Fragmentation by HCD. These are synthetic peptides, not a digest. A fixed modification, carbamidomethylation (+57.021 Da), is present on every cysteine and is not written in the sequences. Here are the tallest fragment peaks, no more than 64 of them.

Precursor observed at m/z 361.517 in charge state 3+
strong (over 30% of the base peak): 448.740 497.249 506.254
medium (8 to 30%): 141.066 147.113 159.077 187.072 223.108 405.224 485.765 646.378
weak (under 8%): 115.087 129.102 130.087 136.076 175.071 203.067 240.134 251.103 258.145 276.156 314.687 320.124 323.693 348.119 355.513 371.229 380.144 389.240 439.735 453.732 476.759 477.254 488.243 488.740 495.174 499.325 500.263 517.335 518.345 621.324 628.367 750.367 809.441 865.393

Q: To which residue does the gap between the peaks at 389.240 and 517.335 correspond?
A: The gap comes to 128.095. The residue that fits is lysine (K), residue mass 128.095.

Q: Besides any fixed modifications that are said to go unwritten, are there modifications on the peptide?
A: No reportable modification.

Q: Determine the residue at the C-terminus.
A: K = lysine.

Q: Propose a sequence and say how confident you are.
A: ADSYEKLEK
ID confidence: near certain, 99%

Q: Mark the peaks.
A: 129.102 is y1-H2O | 130.087 is y1-NH3 | 136.076 is Imm-Y | 147.113 is y1 | 159.077 is a2 | 175.071 is internal DS-CO | 187.072 is b2 | 203.067 is internal DS | 223.108 is internal SY-CO | 251.103 is internal SY | 258.145 is y2-H2O | 276.156 is y2 | 314.687 is y5-H2O++ | 323.693 is y5++ | 355.513 is prec-H2O+++ | 371.229 is y3-H2O | 380.144 is internal SYE | 389.240 is y3 | 405.224 is y6++ | 439.735 is y7-H2O++ | 448.740 is y7++ | 495.174 is internal DSYE | 497.249 is y8-H2O++ | 499.325 is y4-H2O | 506.254 is y8++ | 517.335 is y4 | 628.367 is y5-H2O | 646.378 is y5 | 809.441 is y6

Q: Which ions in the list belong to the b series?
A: b2.

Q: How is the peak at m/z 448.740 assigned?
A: Peak m/z 448.740 -> y7++: the last 7 residues (SYEKLEK), charge 2+.

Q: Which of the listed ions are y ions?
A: y1, y2, y3, y4, y5, y6, y7 and y8.